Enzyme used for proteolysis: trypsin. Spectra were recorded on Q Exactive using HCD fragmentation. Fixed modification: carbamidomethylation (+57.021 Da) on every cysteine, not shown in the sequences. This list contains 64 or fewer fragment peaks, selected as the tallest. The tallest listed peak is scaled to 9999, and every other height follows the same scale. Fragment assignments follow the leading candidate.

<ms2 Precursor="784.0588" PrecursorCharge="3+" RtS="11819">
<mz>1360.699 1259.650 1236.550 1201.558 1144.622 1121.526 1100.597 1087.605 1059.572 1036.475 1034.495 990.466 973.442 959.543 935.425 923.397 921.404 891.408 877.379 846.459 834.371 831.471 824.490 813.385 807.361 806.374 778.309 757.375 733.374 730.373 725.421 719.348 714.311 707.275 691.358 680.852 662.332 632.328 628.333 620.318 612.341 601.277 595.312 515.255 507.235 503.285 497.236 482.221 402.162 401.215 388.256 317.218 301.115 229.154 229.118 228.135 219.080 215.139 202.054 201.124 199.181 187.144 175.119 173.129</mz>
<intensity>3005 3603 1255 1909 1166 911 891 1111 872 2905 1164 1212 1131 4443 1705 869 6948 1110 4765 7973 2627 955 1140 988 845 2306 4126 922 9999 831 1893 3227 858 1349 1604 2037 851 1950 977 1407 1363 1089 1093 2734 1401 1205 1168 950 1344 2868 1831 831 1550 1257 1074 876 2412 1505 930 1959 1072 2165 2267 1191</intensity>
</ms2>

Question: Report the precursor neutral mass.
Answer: The m/z less the proton mass (1.00728), all multiplied by 3, is 2349.155 Da.

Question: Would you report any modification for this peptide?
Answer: Yes, it bears oxidation on M2 and deamidation on N11.

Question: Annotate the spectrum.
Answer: y7 733.374, y8 846.459, b8 877.379, y9 959.543, b7 778.309, y12 1259.650, y13 1360.699, b2 219.080, int LT-CO 187.144, y13²⁺ 680.852, y6 632.328, y4 388.256, int N[+0.9840]GQ 301.115, int LT 215.139, b6 707.275, int TN[+0.9840]GQ 402.162, b9 990.466, y5 503.285, y11 1144.622, y10 1087.605, b8-CH4SO 813.385, b7-CH4SO 714.311, y3 317.218

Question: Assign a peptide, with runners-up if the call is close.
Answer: AM[+15.9949]LEDMAVLTN[+0.9840]GQLITEDAGLK
How sure: firm, 98%